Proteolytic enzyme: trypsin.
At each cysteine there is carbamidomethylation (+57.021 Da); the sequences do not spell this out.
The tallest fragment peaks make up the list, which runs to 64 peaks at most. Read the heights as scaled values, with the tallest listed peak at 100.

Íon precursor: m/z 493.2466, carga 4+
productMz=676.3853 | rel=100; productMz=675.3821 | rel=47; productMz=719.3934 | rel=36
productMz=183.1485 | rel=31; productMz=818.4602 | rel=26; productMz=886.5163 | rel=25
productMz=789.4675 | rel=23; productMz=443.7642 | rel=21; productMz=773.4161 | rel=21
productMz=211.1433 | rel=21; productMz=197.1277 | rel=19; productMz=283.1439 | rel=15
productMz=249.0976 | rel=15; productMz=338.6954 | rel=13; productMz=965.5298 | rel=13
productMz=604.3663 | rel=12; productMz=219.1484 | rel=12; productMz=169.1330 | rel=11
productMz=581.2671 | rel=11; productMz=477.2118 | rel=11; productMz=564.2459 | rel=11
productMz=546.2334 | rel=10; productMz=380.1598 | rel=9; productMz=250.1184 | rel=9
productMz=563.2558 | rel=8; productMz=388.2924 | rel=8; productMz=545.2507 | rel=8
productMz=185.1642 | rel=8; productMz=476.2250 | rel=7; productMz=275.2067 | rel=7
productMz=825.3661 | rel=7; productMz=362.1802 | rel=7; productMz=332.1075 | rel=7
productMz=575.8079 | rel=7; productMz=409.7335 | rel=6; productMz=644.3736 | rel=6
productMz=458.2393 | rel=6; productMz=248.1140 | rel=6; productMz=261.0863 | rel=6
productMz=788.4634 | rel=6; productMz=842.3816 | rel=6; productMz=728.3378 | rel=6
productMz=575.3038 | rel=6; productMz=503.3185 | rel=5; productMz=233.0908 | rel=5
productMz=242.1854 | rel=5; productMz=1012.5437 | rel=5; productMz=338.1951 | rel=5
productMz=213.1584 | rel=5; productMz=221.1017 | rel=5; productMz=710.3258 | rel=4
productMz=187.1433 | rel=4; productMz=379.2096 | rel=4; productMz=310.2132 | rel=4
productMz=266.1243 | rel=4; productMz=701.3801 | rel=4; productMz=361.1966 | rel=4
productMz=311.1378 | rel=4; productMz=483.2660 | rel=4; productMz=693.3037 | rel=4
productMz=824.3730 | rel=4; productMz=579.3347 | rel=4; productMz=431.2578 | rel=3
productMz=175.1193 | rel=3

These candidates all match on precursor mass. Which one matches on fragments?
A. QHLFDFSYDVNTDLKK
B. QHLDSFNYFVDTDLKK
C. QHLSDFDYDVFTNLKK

The answer is B. Matches (b and y ions) = 6 for A, 14 for B and 6 for C.

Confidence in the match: 99%
Interpreted peaks: 275.2067 y(2), 388.2924 y(3), 503.3185 y(4), 604.3663 y(5), 719.3934 y(6), 818.4602 y(7), 409.7335 y(7)²⁺, 965.5298 y(8), 483.2660 y(8)²⁺, 266.1243 b(2), 379.2096 b(3), 581.2671 b(5), 728.3378 b(6), 842.3816 b(7), 701.3801 y(6)-H2O, 248.1140 b(2)-H2O, 249.0976 b(2)-NH3, 361.1966 b(3)-H2O, 362.1802 b(3)-NH3, 476.2250 b(4)-H2O, 477.2118 b(4)-NH3, 563.2558 b(5)-H2O, 564.2459 b(5)-NH3, 710.3258 b(6)-H2O, 824.3730 b(7)-H2O, 332.1075 int DTD
Likely also present: VPLPFNVAK, 2+, precursor 492.80. Ions: 197.1277 b(2), 310.2132 b(3), 431.2578 y(4), 675.3821 y(6), 788.4634 y(7)